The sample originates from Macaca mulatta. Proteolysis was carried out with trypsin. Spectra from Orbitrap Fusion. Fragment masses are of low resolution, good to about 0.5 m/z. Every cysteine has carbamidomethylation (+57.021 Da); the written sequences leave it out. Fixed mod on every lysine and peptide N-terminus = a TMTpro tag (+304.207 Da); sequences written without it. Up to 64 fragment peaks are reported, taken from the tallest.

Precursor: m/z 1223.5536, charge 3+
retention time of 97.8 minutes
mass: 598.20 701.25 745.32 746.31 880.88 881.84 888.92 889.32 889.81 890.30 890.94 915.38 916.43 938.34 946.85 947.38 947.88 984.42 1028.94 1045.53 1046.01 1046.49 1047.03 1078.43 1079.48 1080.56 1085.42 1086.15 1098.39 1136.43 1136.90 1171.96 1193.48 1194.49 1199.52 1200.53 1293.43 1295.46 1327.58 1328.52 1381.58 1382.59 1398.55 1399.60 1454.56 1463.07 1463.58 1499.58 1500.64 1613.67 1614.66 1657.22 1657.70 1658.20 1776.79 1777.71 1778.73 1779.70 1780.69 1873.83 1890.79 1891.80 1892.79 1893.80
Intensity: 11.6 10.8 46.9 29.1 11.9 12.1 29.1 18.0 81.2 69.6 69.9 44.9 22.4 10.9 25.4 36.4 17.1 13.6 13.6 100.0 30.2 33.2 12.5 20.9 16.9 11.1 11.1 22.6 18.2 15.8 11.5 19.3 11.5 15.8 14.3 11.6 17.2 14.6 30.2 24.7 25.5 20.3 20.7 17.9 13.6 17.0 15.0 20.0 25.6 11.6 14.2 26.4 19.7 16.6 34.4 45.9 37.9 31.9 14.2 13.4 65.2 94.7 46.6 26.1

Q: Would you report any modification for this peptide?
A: Negative.

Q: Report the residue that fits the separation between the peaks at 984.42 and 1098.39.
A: The separation is 113.97, consistent with asparagine (N) at residue mass 114.04.

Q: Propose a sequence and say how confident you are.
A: WESNYNTQATNYNPGDQSTDYGIFQINSH (99%)

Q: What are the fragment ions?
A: {"598.20": "y5", "745.32": "y6", "746.31": "y6 isotope", "880.88": "y16-H2O^2", "889.81": "y16^2", "915.38": "y8", "916.43": "y8 isotope", "947.38": "y17^2", "984.42": "b5", "1028.94": "y18^2", "1078.43": "y9", "1079.48": "y9 isotope", "1085.42": "y19^2", "1098.39": "b6", "1136.43": "y20^2", "1171.96": "y21^2", "1193.48": "y10", "1199.52": "b7", "1200.53": "b7 isotope", "1327.58": "b8", "1328.52": "b8 isotope", "1381.58": "y12", "1382.59": "y12 isotope", "1398.55": "b9", "1399.60": "b9 isotope", "1463.07": "b23^2", "1499.58": "b10", "1613.67": "b11", "1614.66": "b11 isotope", "1657.22": "b26^2", "1776.79": "b12", "1777.71": "b12 isotope", "1873.83": "b13-NH3", "1890.79": "b13"}

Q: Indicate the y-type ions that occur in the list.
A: y5, y6, y8, y9, y10, y12, y16, y17, y18, y19, y20 and y21.

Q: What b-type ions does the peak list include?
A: b5, b6, b7, b8, b9, b10, b11, b12, b13, b23 and b26.

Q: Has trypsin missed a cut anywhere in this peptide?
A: No missed cleavages.

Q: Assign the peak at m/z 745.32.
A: The peak at m/z 745.32 belongs to y6, i.e. the last 6 residues (FQINSH), charge 1+.